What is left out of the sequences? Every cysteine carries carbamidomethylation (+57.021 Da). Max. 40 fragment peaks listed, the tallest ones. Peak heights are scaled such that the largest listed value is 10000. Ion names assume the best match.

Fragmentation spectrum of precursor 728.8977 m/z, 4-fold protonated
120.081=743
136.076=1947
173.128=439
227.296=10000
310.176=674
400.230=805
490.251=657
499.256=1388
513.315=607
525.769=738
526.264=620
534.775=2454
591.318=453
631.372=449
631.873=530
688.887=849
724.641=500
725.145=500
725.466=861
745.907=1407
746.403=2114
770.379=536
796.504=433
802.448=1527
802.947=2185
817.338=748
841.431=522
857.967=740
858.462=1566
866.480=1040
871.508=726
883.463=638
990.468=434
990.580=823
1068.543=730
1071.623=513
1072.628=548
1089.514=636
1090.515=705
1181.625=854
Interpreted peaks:
400.230 y4
490.251 b8-H2O++
499.256 b8++
513.315 y5
525.769 b9-H2O++
526.264 b9-NH3++
534.775 b9++
591.318 b10++
631.372 y13++
631.873 y13++ 13C
688.887 y14++
724.641 prec-NH3++++
725.466 y7
745.907 y15++
746.403 y15++ 13C
770.379 b6
796.504 y8
802.448 y16++
802.947 y16++ 13C
857.967 y17-NH3++
866.480 y17++
883.463 b7
990.580 y10
1068.543 b9
1072.628 y11-NH3
1181.625 b10
Putative peptide: QEDRQLINALQINN[Deamidated]TAVGHALVLPAGR
Confidence in the match: 90%
Lower-ranked matches: QEDRQLINALQIN[Deamidated]NTAVGHALVLPAGR (10%)
Calculated mass: 2911.5628 Da | Backbone bonds with an ion: 14 of 26 | From protein: Collagen alpha-3(VI) chain (COL6A3, P12111) | Location: 2546-2572 | Species: Homo sapiens | Order not fixed by the main ion series: Q1-L6, T15-V17, G18-H19, L21-V22, P24-R27

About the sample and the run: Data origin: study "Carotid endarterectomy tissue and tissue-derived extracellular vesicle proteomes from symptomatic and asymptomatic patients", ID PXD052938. Material from Homo sapiens was analysed. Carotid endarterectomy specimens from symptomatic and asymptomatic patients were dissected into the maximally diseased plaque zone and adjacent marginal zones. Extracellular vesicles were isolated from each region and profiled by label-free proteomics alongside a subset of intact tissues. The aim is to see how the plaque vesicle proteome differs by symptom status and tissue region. The digest was prepared with trypsin. Mass spectrometer Orbitrap Exploris 480, fragmentation HCD.